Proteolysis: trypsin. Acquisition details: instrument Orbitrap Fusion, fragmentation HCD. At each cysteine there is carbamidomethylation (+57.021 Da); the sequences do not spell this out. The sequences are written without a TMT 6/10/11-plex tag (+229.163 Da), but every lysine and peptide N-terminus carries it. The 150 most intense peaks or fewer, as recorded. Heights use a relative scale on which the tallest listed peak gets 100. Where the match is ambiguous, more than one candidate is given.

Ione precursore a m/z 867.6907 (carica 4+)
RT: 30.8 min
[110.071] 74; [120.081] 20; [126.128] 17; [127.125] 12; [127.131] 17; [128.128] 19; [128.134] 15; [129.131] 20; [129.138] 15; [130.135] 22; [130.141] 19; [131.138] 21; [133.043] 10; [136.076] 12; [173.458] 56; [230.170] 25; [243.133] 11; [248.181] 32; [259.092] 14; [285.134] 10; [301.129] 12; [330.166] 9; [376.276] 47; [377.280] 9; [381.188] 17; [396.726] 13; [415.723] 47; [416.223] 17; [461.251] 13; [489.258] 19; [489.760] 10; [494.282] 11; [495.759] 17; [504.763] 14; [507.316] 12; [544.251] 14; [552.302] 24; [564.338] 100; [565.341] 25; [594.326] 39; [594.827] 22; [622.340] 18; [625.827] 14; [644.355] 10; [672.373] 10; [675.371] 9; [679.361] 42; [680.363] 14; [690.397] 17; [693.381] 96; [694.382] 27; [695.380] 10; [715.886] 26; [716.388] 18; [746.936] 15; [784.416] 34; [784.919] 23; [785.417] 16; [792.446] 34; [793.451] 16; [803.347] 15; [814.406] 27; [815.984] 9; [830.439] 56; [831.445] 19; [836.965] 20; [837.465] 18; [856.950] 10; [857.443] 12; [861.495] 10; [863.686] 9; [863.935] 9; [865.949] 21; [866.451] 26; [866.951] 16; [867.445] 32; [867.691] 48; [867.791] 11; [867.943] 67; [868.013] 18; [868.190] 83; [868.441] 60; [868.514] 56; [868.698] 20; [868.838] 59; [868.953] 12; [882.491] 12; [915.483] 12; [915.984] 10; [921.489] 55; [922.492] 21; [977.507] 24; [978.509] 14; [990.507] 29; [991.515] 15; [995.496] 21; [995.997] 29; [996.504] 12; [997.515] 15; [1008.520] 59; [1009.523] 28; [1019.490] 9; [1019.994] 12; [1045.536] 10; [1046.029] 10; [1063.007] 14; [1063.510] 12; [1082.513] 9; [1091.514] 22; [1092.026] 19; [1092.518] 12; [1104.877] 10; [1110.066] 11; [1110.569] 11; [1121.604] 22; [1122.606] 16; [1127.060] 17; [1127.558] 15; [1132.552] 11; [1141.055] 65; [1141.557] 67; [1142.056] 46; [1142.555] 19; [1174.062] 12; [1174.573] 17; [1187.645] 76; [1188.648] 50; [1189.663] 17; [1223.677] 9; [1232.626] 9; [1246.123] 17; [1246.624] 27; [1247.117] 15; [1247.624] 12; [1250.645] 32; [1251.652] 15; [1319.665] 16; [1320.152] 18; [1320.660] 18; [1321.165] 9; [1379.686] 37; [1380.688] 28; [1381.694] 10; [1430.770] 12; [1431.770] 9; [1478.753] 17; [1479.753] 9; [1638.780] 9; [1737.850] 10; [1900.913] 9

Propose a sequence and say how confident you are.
{"TYQGLESLEEVCVYHSGVPIFHEGMK": "99%"}

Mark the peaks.
| m/z | ion |
|---|---|
| 564.338 | y3 |
| 693.381 | y4 |
| 868.190 | p++++ 2nd isotope |
| 1187.645 | y8 |
| 110.071 | Imm-H |
| 867.943 | p++++ isotope |
| 1141.557 | b18++ isotope |
| 1141.055 | b18++ |
| 868.441 | p++++ 3rd isotope |
| 1008.520 | b7 |
| 830.439 | y5 |
| 921.489 | b6 |
| 1188.648 | y8 isotope |
| 867.691 | p++++ |
| 376.276 | y1 |
| 415.723 | y5++ |
| 1142.056 | b18++ 2nd isotope |
| 679.361 | b4 |
| 594.326 | y8++ |
| 1379.686 | b10 |
| 792.446 | b5 |
| 784.416 | y12++ |
| 1250.645 | b9 |
| 867.445 | y13++ 3rd isotope |
| 995.997 | y15++ isotope |
| 990.507 | b7-H2O |
| 1009.523 | b7 isotope |
| 1380.688 | b10 isotope |
| 694.382 | y4 isotope |
| 1246.624 | b20++ isotope |
| 866.451 | y13++ isotope |
| 715.886 | y11++ |
| 230.170 | cleaved tag |
| 565.341 | y3 isotope |
| 977.507 | y6 |
| 784.919 | y12++ isotope |
| 130.135 | tag reporter |
| 1121.604 | b8 |
| 1091.514 | b17++ |
| 594.827 | y8++ isotope |
| 865.949 | y13++ |
| 922.492 | b6 isotope |
| 995.496 | y15++ |
| 131.138 | tag reporter |
| 120.081 | Imm-F |
| 129.131 | tag reporter |
| 128.128 | tag reporter |
| 831.445 | y5 isotope |
| 130.141 | tag reporter |
| 489.258 | y6++ |
| 1142.555 | b18++ 3rd isotope |
| 716.388 | y11++ isotope |
| 622.340 | b3 |
| 127.131 | tag reporter |
| 1246.123 | b20++ |
| 381.188 | int. HSGV |
| 416.223 | y5++ isotope |
| 1478.753 | b11 |
| 126.128 | tag reporter |
| 1122.606 | b8 isotope |
| 1319.665 | b21++ |
| 866.951 | y13++ 2nd isotope |
| 793.451 | b5 isotope |
| 785.417 | y12++ 2nd isotope |
| 1247.117 | b20++ 2nd isotope |
| 991.515 | b7-H2O isotope |
| 1251.652 | b9 isotope |
| 129.138 | tag reporter |
| 128.134 | tag reporter |
| 680.363 | b4 isotope |
| 978.509 | y6 isotope |
| 1063.007 | b16++ |
| 259.092 | int. EE |
| 136.076 | Imm-Y |
| 301.129 | int. YH |
| 1247.624 | b20++ 3rd isotope |
| 996.504 | y15++ 2nd isotope |
| 915.483 | y14++ |
| 1063.510 | b16++ isotope |
| 127.125 | tag reporter |
| 1019.994 | b15++ isotope |
| 507.316 | y2 |
| 1430.770 | y11 |
| 243.133 | int. LE |
| 494.282 | b2 |
| 915.984 | y14++ isotope |
| 1737.850 | b13 |
| 672.373 | y10++ |
| 856.950 | y13-H2O++ |
| 285.134 | int. FH |
| 133.043 | Imm-C(cam) |
| 489.760 | y6++ isotope |
| 1381.694 | b10 2nd isotope |
| 695.380 | y4 2nd isotope |
| 330.166 | int. LES |
| 1638.780 | b12 |
| 1900.913 | b14 |
| 1431.770 | y11 isotope |
| 1019.490 | b15++ |
| 1479.753 | b11 isotope |
| 1082.513 | b17-H2O++ |
| 675.371 | y4-H2O |
| 377.280 | y1 isotope |

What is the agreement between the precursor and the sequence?
Error +0.9 ppm vs. calculated m/z 867.6899.

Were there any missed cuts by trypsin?
Zero missed sites.

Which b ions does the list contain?
b2, b3, b4, b5, b6, b7, b8, b9, b10, b11, b12, b13, b14, b15, b16, b17, b18, b20 and b21.